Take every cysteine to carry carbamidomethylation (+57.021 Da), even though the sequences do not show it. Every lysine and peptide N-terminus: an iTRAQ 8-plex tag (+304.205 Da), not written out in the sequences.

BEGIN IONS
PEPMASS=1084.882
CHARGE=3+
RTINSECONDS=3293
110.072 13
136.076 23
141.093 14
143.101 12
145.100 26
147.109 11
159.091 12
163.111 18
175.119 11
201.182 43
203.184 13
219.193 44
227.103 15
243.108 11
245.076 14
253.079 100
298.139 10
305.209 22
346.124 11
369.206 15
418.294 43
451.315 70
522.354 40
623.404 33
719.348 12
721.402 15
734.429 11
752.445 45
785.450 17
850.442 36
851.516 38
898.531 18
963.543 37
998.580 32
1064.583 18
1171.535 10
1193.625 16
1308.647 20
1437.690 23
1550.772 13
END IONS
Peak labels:
int NQ: 243.108
int ED: 245.076
int SEE: 346.124
b1: 418.294
y1: 451.315
y2: 522.354
y3: 623.404
b4: 721.402
y4-H2O: 734.429
y4: 752.445
b5: 850.442
y5: 851.516
b6: 963.543
y6: 998.580
b7: 1064.583
b8: 1193.625
b9: 1308.647
b10: 1437.690
b11: 1550.772
Candidate: LSSEELTEDELSDLM(ox)NQFVETAK (0.99)
Modifications: oxidation on M15
Formula: C125[13C]14H226N32[15N]2O52S
Backbone bonds with an ion: 15 of 22

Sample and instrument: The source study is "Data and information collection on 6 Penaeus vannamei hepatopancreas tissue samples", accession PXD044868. Sample origin: Penaeus vannamei. Recorded for this sample: material: hepatopancreas; treatment: white spot syndrome virus infection; time: 12 h post infection. The peptides come from proteins digested with trypsin. These spectra were measured on Q Exactive HF.